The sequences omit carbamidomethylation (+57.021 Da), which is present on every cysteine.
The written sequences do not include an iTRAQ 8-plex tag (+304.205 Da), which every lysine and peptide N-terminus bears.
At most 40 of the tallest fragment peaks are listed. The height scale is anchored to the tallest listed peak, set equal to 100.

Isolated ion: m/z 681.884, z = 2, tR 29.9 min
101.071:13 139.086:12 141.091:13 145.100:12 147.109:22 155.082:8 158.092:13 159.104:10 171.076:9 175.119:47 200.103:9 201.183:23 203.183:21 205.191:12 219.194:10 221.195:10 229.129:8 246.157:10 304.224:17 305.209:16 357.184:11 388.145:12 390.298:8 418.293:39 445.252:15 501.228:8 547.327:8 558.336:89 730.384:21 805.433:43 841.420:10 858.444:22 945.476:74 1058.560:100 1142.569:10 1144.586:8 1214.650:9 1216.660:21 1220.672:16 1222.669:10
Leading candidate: LSQGDIAQAR, probability 99%
Mods: only the fixed ones; Calculated mass: 1361.7570 Da; Share of listed intensity explained: 52%; Cleavages seen: 7 of 9; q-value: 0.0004; Neutral mass: 1361.753 Da; Stretches of unproven order: G4-D5, A7-Q8
Peak annotations:
101.071 13 Imm-Q
139.086 12 none
141.091 13 none
145.100 12 none
147.109 22 none
155.082 8 none
158.092 13 y(1)-NH3
159.104 10 none
171.076 9 none
175.119 47 y(1)
200.103 9 internal AQ
201.183 23 none
203.183 21 none
205.191 12 none
219.194 10 none
221.195 10 none
229.129 8 y(2)-NH3
246.157 10 y(2)
304.224 17 none
305.209 16 none
357.184 11 none
388.145 12 internal SQGD
390.298 8 a(1)
418.293 39 b(1)
445.252 15 y(4)
501.228 8 none
547.327 8 none
558.336 89 y(5)
730.384 21 y(7)
805.433 43 b(5)
841.420 10 y(8)-NH3
858.444 22 y(8)
945.476 74 y(9)
1058.560 100 none
1142.569 10 none
1144.586 8 none
1214.650 9 none
1216.660 21 none
1220.672 16 none
1222.669 10 none

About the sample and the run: Sampled organism(s): Capra hircus. Protease: trypsin. The experiment used Q Exactive HF as its mass spectrometer.